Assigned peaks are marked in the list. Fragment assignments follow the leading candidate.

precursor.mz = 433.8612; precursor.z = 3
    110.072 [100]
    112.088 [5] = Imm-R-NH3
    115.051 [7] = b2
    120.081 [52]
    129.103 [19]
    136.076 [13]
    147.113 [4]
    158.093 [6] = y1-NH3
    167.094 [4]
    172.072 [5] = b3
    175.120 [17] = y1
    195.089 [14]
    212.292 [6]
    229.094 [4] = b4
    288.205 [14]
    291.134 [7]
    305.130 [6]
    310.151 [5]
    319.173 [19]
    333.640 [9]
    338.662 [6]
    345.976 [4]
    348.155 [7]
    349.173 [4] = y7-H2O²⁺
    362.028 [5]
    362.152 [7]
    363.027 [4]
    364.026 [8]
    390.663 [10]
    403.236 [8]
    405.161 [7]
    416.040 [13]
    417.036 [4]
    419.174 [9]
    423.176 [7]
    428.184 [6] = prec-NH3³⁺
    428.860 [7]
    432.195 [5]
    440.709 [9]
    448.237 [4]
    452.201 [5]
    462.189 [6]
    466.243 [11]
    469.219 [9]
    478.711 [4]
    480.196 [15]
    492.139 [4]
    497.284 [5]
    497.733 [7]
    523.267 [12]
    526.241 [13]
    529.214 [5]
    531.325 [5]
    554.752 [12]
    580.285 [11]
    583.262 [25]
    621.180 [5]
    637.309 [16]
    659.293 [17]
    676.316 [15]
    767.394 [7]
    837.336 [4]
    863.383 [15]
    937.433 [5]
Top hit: GGGGGGGGAGEPGGAER
Assignment confidence: 90%
Modifications: none
Elemental formula: C49H78N20O22
Matched intensity: 8%
Bonds covered: 4 of 16
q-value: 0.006
Protein match: Adenylate cyclase type 1 (ADCY1, Q08828)
Location: 7-23
Neutral mass: 1298.562 Da
Order not fixed by the main ion series: G5-E16

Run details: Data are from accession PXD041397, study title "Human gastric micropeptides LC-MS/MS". In terms of species, the sample is from Homo sapiens. The enzyme used for digestion was trypsin. For these measurements the instrument was Orbitrap Fusion Lumos.